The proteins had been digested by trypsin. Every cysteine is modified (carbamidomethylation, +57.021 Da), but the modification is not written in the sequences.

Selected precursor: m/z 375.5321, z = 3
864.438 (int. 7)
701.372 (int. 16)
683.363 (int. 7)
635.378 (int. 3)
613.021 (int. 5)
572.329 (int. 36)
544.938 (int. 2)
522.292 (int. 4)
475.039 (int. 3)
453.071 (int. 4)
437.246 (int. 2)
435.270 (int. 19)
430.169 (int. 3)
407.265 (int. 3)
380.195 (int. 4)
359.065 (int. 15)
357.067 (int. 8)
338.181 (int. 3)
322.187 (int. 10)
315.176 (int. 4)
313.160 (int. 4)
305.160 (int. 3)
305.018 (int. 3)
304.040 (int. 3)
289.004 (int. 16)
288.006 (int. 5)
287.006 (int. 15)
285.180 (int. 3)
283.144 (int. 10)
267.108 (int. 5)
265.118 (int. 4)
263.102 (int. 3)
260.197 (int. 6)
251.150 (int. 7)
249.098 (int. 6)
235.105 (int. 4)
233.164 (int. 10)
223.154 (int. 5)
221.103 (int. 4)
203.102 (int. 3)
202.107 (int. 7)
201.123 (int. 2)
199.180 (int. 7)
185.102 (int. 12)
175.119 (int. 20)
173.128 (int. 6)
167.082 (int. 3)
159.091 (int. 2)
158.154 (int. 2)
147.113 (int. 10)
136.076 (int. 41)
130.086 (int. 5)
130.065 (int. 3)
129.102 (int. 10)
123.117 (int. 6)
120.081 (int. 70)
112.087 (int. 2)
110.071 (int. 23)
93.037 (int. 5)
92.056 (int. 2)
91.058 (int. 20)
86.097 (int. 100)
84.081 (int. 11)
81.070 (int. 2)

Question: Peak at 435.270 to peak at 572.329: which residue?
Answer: Observed difference: 137.059. Matching residue: histidine (H). Residue mass: 137.059.

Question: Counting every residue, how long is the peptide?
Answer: Number of residues: 8.

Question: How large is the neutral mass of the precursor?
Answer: 1123.574 Da, where the mass equals 3 times (m/z − 1.00728).

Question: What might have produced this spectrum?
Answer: LFYEHLFR [0.90]

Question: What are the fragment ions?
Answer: immonium L/I = 86.097, immonium H = 110.071, immonium R-NH3 = 112.087, immonium F = 120.081, immonium Y = 136.076, y1 = 175.119, HL-CO internal = 223.154, a2 = 233.164, EH-H2O internal = 249.098, HL internal = 251.150, EH internal = 267.108, y2-NH3 = 305.160, y2 = 322.187, EHL internal = 380.195, YEH internal = 430.169, y3 = 435.270, y4 = 572.329, y5-H2O = 683.363, y5 = 701.372, y6 = 864.438

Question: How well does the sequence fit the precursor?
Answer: The theoretical m/z is 375.5344, which gives an error of -6.2 ppm.

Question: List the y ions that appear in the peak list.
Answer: y1, y2, y3, y4, y5 and y6.

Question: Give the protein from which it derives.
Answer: Putative neuronal calcium sensor (G4V5N3), residues 65 to 72.

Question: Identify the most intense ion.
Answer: That's immonium L/I at m/z 86.097, in other words the immonium ion of leucine or isoleucine.